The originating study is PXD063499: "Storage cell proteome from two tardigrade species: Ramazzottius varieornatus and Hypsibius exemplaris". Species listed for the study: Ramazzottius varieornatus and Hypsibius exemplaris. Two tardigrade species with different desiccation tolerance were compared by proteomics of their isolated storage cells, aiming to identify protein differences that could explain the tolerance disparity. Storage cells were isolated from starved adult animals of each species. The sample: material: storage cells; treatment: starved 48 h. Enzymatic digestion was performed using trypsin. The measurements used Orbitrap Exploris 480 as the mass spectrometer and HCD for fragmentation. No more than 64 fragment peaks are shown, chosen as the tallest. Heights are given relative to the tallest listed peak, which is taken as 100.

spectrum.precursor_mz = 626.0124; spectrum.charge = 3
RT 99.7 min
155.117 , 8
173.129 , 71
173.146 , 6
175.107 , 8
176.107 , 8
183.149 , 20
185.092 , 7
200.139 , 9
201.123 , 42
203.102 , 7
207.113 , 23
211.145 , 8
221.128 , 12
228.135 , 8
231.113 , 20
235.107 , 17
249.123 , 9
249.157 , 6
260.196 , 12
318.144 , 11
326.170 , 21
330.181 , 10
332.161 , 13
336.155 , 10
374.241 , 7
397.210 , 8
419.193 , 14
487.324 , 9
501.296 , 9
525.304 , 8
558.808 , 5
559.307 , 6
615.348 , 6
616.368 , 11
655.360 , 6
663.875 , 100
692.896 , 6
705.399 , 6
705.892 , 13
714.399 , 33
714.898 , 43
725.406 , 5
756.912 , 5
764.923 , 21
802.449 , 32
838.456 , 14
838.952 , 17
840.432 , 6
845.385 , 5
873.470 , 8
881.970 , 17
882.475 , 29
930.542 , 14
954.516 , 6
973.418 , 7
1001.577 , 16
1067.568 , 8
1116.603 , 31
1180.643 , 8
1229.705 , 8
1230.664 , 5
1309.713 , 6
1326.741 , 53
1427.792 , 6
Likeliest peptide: LSFTTPIDAKWELNIK - 0.99
Chemical formula: C88H138N20O25; Calculated mass: 1875.0142 Da; Error: +0.6 ppm; Explained intensity: 86%; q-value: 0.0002; Order taken from the database: I15-K16
Fragment annotation:
m/z 173.129: a2
m/z 175.107: int(TT-28)
m/z 183.149: int(PI-28)
m/z 185.092: int(TT-18)
m/z 200.139: int(AK)
m/z 201.123: b2
m/z 203.102: int(TT)
m/z 207.113: int(SF-28)
m/z 211.145: int(PI)
m/z 221.128: int(FT-28)
m/z 228.135: int(LN)
m/z 231.113: int(FT-18)
m/z 235.107: int(SF)
m/z 249.123: int(FT)
m/z 260.196: y2
m/z 318.144: int(SFT-18)
m/z 326.170: int(PID)
m/z 330.181: b3-18
m/z 336.155: int(SFT)
m/z 374.241: y3
m/z 397.210: int(PIDA)
m/z 487.324: y4
m/z 501.296: y8(2+)
m/z 525.304: int(PIDAK)
m/z 558.808: y9(2+)
m/z 559.307: y14(3+)
m/z 615.348: y10(2+)
m/z 616.368: y5
m/z 655.360: y11-17(2+)
m/z 663.875: y11(2+)
m/z 705.399: y12-18(2+)
m/z 705.892: y12-17(2+)
m/z 714.399: y12(2+)
m/z 714.898: y12(2+) 13C
m/z 764.923: y13(2+)
m/z 802.449: y6
m/z 838.456: y14(2+)
m/z 838.952: y14(2+) 13C
m/z 881.970: y15(2+)
m/z 882.475: y15(2+) 13C
m/z 930.542: y7
m/z 1001.577: y8
m/z 1116.603: y9
m/z 1309.713: y11-17
m/z 1326.741: y11
m/z 1427.792: y12